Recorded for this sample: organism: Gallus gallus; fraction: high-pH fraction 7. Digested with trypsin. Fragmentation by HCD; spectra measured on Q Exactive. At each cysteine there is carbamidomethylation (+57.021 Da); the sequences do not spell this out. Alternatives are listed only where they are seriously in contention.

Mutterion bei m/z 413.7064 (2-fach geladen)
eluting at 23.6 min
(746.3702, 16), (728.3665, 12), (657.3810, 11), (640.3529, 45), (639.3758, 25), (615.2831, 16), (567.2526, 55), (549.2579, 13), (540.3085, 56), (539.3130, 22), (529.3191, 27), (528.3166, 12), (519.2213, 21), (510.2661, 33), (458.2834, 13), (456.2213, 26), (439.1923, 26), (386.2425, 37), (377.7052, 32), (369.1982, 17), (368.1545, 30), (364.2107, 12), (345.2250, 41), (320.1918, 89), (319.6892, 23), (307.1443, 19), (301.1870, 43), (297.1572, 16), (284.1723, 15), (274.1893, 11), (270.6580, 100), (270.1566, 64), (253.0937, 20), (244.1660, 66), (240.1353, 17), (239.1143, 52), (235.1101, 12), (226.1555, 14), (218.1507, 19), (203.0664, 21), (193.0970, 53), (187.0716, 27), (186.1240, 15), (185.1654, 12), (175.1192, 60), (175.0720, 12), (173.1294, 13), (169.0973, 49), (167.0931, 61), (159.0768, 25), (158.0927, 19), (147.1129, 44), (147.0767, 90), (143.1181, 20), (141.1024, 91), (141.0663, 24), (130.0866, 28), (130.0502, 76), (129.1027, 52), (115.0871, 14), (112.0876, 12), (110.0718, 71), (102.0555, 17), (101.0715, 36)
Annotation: 101.0715: imm. Q, 102.0555: imm. E, 110.0718: imm. H, 130.0502: y1-NH3, 147.0767: y1, 239.1143: b2, 368.1545: b3, 439.1923: b4, 567.2526: b5
Best match: THEAQIQ
Certainty: 95%
Also possible: n/a
Modifications: none | Formula: C34H55N11O13 | Share of listed intensity explained: 21% | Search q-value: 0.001 | Precursor neutral mass: 825.398 Da | Order taken from the database: T1-H2